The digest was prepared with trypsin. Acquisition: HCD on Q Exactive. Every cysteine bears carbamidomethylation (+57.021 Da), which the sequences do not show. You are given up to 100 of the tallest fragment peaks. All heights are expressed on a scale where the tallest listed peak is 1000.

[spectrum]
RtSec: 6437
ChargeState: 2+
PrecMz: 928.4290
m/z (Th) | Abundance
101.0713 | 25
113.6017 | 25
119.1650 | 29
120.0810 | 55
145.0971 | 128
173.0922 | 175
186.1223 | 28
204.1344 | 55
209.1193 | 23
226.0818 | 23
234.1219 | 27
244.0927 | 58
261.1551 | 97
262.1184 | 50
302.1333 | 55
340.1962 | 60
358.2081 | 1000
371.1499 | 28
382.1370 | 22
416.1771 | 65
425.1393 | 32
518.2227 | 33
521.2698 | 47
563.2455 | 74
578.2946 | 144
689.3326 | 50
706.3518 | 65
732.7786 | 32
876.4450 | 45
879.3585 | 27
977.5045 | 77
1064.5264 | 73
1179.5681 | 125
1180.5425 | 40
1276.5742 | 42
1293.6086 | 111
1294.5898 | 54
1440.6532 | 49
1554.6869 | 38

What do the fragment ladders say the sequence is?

Precursor m/z 928.4290 at 2+ works out to 1854.843 Da neutral mass.

y series, read from the C-terminus, starting from water plus a proton (19.018):
y2 204.1344: +185.1166 = a gap that fits G + K (order open)
y3 261.1551: +57.0207 = G
y4 358.2081: +97.0530 = P
y5 521.2698: +163.0617 = Y
y6 578.2946: +57.0248 = G
y7 706.3518: +128.0572 = Q
y9 876.4450: +170.0932 = a gap that fits A + V, or G + L/I (order open)
y10 977.5045: +101.0595 = T
y11 1064.5264: +87.0219 = S
y12 1179.5681: +115.0417 = possibly D
y13 1293.6086: +114.0405 = N
Difference between MH+ and the last y ion: 562.24 = residues not identified by this step

b ladder as read from the N-terminus, with a proton (1.007) as the base:
b2 173.0922: +172.0849 = a gap that fits A + T (order open)
b3 302.1333: +129.0411 = E
b4 416.1771: +114.0438 = N
b5 563.2455: +147.0684 = F
b(n) 879.3585: +316.1130 = a gap that fits C(+57.02) + R (order open)

Result: (172.0849 Da)ENFN(115.0417 Da)ST(170.0932 Da)QGYPG(185.1166 Da), incomplete where a mass is shown.

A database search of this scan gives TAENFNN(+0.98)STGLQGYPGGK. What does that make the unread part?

- TA: calculated 172.085, observed 172.0849
- N(+0.98): calculated 115.027, observed 115.0417
- GL: calculated 170.106, observed 170.0932
- GK: calculated 185.116, observed 185.1166
The peptide's calculated mass is 1854.838 Da.

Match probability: 95%
Peak identities: 101.0713 (immonium Q), 120.0810 (immonium F), 145.0971 (a2), 173.0922 (b2), 186.1223 (y2-H2O), 204.1344 (y2), 226.0818 (internal EN-H2O), 234.1219 (internal NF-CO), 244.0927 (internal EN), 261.1551 (y3), 262.1184 (internal NF), 302.1333 (b3), 340.1962 (y4-H2O), 358.2081 (y4), 416.1771 (b4), 521.2698 (y5), 563.2455 (b5), 578.2946 (y6), 689.3326 (y7-NH3), 706.3518 (y7), 876.4450 (y9), 879.3585 (b8), 977.5045 (y10), 1064.5264 (y11), 1179.5681 (y12), 1276.5742 (y13-NH3), 1293.6086 (y13)